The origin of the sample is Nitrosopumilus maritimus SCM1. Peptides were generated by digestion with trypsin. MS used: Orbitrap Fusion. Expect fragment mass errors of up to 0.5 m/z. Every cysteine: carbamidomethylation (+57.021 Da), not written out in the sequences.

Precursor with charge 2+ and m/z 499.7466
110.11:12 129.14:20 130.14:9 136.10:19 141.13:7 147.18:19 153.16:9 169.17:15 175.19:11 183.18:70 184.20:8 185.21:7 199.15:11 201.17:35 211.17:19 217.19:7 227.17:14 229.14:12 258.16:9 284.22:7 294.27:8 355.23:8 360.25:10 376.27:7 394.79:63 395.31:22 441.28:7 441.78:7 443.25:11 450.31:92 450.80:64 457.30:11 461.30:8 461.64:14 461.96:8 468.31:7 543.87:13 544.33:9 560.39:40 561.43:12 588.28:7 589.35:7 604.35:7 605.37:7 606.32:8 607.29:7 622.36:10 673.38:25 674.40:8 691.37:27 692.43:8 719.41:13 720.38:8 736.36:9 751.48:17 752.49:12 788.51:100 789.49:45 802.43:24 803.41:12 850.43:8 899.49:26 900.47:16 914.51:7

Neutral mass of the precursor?
A neutral mass of 997.479 Da follows from (m/z − 1.00728) × 2.

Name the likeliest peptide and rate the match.
VPETDYFK
Conf.: confident, 99%

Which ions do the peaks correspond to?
[(129.14, "y(1)-18"), (136.10, "immonium Y"), (147.18, "y(1)"), (169.17, "a(2)"), (294.27, "y(2)"), (441.28, "y(7)-18^2+"), (450.31, "y(7)^2+"), (457.30, "y(3)"), (673.38, "y(5)"), (674.40, "y(5) iso1"), (802.43, "y(6)"), (803.41, "y(6) iso1"), (899.49, "y(7)"), (900.47, "y(7) iso1")]